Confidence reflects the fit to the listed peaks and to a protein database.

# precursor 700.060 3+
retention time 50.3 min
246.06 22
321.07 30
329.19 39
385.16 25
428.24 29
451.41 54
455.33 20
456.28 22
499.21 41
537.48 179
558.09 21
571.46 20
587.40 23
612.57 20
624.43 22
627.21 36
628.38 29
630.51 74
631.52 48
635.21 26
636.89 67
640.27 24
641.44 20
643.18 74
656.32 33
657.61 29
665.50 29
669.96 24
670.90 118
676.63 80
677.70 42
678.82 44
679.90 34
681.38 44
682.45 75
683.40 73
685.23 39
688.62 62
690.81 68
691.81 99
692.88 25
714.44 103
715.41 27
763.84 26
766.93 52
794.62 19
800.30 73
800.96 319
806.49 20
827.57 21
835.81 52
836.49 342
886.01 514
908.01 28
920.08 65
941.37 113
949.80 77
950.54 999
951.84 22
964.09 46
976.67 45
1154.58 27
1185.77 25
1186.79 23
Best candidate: AKEVAPQDRYLIPEEVLK (90%)
Elemental formula: C95H156N24O29
Calculated monoisotopic mass: 2097.1470 Da
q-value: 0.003
From protein: Uncharacterized protein (BAE27_00950, A0A1E7YQX4)
Organism: Acidithiobacillus caldus
Measured neutral mass: 2097.158 Da
Residues whose order the peaks leave open: K2-E3, P6-D8, R9-L11, P13-V16
Peaks accounted for: 714.44 [y6], 827.57 [y7], 630.51 [y10 2+], 676.63 [y17 3+], 329.19 [b3], 428.24 [b4], 499.21 [b5], 920.08 [b16 2+], 976.67 [b17 2+], 941.37 [y16-H2O 2+ or y16-NH3 2+], 715.41 [y6 isotope]

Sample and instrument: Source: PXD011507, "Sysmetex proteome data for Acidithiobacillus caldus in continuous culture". The material is from Acidithiobacillus caldus. Conditions of this sample: strain: DSM 8584; genome: GCF_000175575.2; setting: axenic continuous culture, 38 °C; medium: Mackintosh basal salt medium with 5 mM potassium tetrathionate, pH 2.0. Enzyme: trypsin. Acquisition details: instrument LTQ Orbitrap Elite, fragmentation CID. MS2 resolution: low (0.5 m/z tolerance).